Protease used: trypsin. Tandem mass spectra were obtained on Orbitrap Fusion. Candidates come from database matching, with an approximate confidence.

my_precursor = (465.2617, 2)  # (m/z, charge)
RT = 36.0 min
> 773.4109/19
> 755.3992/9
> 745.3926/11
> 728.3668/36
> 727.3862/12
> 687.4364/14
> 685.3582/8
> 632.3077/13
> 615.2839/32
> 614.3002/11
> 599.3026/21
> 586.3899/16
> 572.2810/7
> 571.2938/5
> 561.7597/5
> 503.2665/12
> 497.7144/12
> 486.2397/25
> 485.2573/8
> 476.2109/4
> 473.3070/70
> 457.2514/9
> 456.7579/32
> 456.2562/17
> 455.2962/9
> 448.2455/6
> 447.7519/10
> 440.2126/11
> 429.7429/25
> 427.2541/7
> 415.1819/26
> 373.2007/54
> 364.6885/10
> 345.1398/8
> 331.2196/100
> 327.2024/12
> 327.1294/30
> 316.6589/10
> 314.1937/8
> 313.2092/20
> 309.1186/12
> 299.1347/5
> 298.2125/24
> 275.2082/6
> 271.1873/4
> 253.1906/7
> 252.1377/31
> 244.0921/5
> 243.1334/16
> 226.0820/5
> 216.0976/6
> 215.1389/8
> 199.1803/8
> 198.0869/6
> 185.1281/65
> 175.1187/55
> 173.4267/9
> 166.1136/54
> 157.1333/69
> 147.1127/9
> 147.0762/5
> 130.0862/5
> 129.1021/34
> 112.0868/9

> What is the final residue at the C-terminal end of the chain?
Arginine, R.

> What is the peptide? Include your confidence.
* ALLEGDRR	confident

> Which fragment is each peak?
| m/z | ion |
|---|---|
| 175.1187 | y1 |
| 331.2196 | y2 |
| 503.2665 | y4 |
| 252.1377 | y4^2 |
| 632.3077 | y5 |
| 316.6589 | y5^2 |
| 745.3926 | y6 |
| 373.2007 | y6^2 |
| 429.7429 | y7^2 |
| 185.1281 | b2 |
| 298.2125 | b3 |
| 427.2541 | b4 |
| 599.3026 | b6 |
| 755.3992 | b7 |
| 313.2092 | y2-18 |
| 314.1937 | y2-17 |
| 485.2573 | y4-18 |
| 486.2397 | y4-17 |
| 243.1334 | y4-18^2 |
| 614.3002 | y5-18 |
| 615.2839 | y5-17 |
| 727.3862 | y6-18 |
| 728.3668 | y6-17 |
| 364.6885 | y6-17^2 |
| 157.1333 | a2 |
| 456.2562 | p-18^2 |
| 415.1819 | LEGD internal |
| 112.0868 | Imm-R-17 |

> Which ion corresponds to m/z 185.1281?
The peak at m/z 185.1281 belongs to b2, i.e. the first 2 residues (AL), charge 1+.

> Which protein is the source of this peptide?
DNA-directed RNA polymerase (CLOSTASPAR_05514, C0D8B6, [Clostridium] asparagiforme), residues 130 to 137.